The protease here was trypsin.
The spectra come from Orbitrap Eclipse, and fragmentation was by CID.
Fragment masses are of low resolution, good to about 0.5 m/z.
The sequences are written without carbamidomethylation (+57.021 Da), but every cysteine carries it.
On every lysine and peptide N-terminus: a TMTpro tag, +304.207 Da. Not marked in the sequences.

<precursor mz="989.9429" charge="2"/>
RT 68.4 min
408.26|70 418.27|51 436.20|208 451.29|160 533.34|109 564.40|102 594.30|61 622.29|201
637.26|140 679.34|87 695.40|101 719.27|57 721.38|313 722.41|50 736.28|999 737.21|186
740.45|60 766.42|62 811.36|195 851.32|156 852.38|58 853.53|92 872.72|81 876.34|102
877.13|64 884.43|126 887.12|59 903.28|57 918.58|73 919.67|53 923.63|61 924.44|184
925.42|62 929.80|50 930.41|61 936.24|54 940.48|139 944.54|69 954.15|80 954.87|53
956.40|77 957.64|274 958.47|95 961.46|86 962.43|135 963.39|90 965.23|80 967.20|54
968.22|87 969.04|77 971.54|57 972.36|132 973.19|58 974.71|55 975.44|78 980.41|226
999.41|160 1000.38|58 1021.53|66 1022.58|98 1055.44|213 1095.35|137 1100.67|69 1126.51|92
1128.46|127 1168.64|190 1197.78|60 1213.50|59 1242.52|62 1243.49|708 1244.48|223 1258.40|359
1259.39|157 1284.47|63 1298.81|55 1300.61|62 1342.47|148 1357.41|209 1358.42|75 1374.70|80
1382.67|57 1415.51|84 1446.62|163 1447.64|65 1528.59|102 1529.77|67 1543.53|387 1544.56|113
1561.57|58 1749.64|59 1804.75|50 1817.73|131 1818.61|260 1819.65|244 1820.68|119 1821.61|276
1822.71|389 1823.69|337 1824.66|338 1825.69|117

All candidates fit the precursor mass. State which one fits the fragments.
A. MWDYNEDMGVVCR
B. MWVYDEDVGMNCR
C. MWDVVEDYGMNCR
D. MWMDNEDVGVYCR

B; MWVYDEDVGMNCR. Counting the matched b and y ions gives 14 for A, 18 for B, 10 for C and 7 for D.

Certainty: 99%
Peak assignments: 408.26 (a1), 436.20 (b1), 594.30 (a2), 622.29 (b2), 637.26 (y5), 679.34 (y11^2), 719.27 (y6-17), 721.38 (b3), 722.41 (b3 isotope), 736.28 (y6), 737.21 (y6 isotope), 851.32 (y7), 852.38 (y7 isotope), 884.43 (b4), 971.54 (a5), 980.41 (y8), 999.41 (b5), 1000.38 (b5 isotope), 1095.35 (y9), 1128.46 (b6), 1243.49 (b7), 1244.48 (b7 isotope), 1258.40 (y10), 1259.39 (y10 isotope), 1342.47 (b8), 1357.41 (y11), 1358.42 (y11 isotope), 1543.53 (y12), 1544.56 (y12 isotope), 1804.75 (b12)